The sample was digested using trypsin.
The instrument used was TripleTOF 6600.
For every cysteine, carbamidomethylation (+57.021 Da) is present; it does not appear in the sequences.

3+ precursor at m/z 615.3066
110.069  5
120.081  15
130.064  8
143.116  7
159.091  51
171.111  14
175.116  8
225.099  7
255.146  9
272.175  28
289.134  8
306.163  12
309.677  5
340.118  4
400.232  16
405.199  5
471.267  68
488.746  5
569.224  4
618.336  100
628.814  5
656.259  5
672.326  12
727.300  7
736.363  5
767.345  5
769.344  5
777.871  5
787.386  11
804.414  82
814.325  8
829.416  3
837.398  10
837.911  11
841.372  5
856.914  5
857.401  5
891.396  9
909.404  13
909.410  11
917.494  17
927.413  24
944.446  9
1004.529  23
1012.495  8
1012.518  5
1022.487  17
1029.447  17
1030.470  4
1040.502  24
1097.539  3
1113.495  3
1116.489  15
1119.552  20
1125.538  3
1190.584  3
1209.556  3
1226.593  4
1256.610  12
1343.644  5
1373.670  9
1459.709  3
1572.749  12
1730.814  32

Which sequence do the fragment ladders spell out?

The neutral mass calculated from the precursor m/z 615.3066 and charge 3+ is 1842.898 Da.

Take water plus a proton (19.018) as the start and read the y series from the C-terminus:
y1 175.116: +156.098 = R
y2 272.175: +97.059 = P
y3 400.232: +128.057 = Q
y4 471.267: +71.035 = A
y5 618.336: +147.069 = F
y6 804.414: +186.078 = W
y7 917.494: +113.080 = L/I
y8 1004.529: +87.035 = S
y9 1119.552: +115.023 = D
y10 1256.610: +137.058 = H
y11 1343.644: +87.034 = S
y? 1730.814: +387.170 = a gap that this step does not resolve
Subtracting the last y ion from MH+: 113.09 = L/I

The b series is read from the N-terminus and starts from a proton (1.007):
b2 171.111: +170.104 = maybe A + V, or G + L/I; order not shown
b? 927.413: +756.302 = a gap that this step does not resolve
b? 1040.502: +113.089 = L/I
b? 1226.593: +186.091 = W
b? 1373.670: +147.077 = F
b? 1572.749: +199.079 = maybe A + Q; order not shown
Spacing between the final b ion and MH+ minus water: 253.15 = maybe P + R; order not shown

From b 171.111, y 1730.814 and the neutral mass: 57.01 = G
From b 171.111, y 1343.644 and the neutral mass: 330.16 = a gap that this step does not resolve

Reading, N- to C-terminus: LG[gap 330.16]SHDSLWFAQPR (unresolved stretches are given as masses). Read L as L or I.

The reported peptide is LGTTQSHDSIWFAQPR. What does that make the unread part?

330.16 Da is TTQ, whose residues add up to 330.154.
The peptide's calculated mass is 1842.901 Da.

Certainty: 99%
Fragment assignments: y5 at 618.336, y6 at 804.414, y4 at 471.267, imm W at 159.091, y15 at 1730.814, y2 at 272.175, b9 at 927.413, b10 at 1040.502, y8 at 1004.529, y9 at 1119.552, y7 at 917.494, b10-18 at 1022.487, y3 at 400.232, imm F at 120.081, b2 at 171.111, b9-18 at 909.404, y10 at 1256.610, b14 at 1572.749, y11(2+) at 672.326, y6-17 at 787.386, y14(2+) at 837.398, y2-17 at 255.146, b12 at 1373.670, y1 at 175.116, a2 at 143.116, internal SH at 225.099, imm H at 110.069, y5(2+) at 309.677, y10(2+) at 628.814, y12(2+) at 736.363, b14-18(2+) at 777.871, y15-18(2+) at 856.914, y15-17(2+) at 857.401, y11 at 1343.644, b11 at 1226.593, b11-17 at 1209.556